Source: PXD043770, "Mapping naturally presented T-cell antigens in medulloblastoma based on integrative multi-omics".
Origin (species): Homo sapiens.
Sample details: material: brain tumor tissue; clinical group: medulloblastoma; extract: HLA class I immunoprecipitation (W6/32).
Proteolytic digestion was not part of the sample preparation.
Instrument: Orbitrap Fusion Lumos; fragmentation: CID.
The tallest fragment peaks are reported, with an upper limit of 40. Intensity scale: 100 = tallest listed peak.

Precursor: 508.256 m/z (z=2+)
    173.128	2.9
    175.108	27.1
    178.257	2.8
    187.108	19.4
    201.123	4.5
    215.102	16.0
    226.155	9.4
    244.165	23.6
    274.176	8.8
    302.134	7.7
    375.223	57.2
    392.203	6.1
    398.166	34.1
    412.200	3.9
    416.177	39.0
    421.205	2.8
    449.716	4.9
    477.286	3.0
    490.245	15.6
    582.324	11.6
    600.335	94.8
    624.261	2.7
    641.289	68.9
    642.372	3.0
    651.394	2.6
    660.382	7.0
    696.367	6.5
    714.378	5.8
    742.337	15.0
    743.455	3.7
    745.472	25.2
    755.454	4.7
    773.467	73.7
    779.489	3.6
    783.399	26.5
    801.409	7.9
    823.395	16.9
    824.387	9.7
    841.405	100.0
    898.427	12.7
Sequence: DVSNPQTVGV, 0.99
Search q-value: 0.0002
Protein match: Sorting nexin-3 (SNX3, O60493)
Protein's organism: Homo sapiens
Assigned peaks: 173.128 (int TV-CO) | 175.108 (y2) | 187.108 (a2) | 201.123 (int TV) | 215.102 (b2) | 274.176 (y3) | 302.134 (b3) | 375.223 (y4) | 398.166 (b4-H2O) | 416.177 (b4) | 582.324 (y6-H2O) | 600.335 (y6) | 624.261 (b6-NH3) | 641.289 (b6) | 696.367 (y7-H2O) | 714.378 (y7) | 742.337 (b7) | 783.399 (y8-H2O) | 801.409 (y8) | 823.395 (b8-H2O) | 841.405 (b8) | 898.427 (b9)